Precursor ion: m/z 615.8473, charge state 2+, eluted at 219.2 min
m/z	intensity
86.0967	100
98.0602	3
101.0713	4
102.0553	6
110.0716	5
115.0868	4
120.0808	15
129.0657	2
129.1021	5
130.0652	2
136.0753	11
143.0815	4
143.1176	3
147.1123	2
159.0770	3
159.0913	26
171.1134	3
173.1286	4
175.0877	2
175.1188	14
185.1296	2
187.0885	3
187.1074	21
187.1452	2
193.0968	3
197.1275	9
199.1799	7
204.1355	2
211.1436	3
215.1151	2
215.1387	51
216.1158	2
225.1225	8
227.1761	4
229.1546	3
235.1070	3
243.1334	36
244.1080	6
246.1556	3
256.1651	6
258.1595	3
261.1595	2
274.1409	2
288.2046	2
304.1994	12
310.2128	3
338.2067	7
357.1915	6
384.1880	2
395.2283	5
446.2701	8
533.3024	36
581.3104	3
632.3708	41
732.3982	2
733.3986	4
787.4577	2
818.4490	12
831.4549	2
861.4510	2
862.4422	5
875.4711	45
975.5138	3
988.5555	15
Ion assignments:
175.1188 → y_1
246.1556 → y_2
446.2701 → y_4
533.3024 → y_5
632.3708 → y_6
818.4490 → y_7
875.4711 → y_8
988.5555 → y_9
243.1334 → b_2
225.1225 → b_2-H2O
338.2067 → b_3-H2O
395.2283 → b_4-H2O
581.3104 → b_5-H2O
102.0553 → a_1
215.1387 → a_2
143.1176 → internal LG-CO
171.1134 → internal LG
185.1296 → internal LA
187.1074 → internal VS
199.1799 → internal LL-CO
227.1761 → internal LL
244.1080 → internal GW
274.1409 → internal VSS
357.1915 → internal LGW
86.0967 → imm(L/I)
159.0913 → imm(W)
Putative IDs:
1) ELLGWVSSLAR (0.99)
Mods: none; Theoretical neutral mass: 1229.6768 Da; Backbone bonds with an ion: 8 of 10; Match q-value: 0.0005; Protein match: Microtubule actin crosslinking factor 1 (MACF1, A0A8I3WPV5); Residues: 1556-1566; Taxon: Callithrix jacchus; Stretches of unproven order: E1-L2, S8-L9

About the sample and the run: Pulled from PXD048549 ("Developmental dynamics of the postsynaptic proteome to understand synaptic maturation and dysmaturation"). Organisms in this study: Callithrix jacchus and Mus musculus. Recorded for this sample: health: normal; time: adult; extract: postsynaptic density fraction. enzyme=trypsin. Instrument: Q Exactive HF-X (fragmentation by HCD).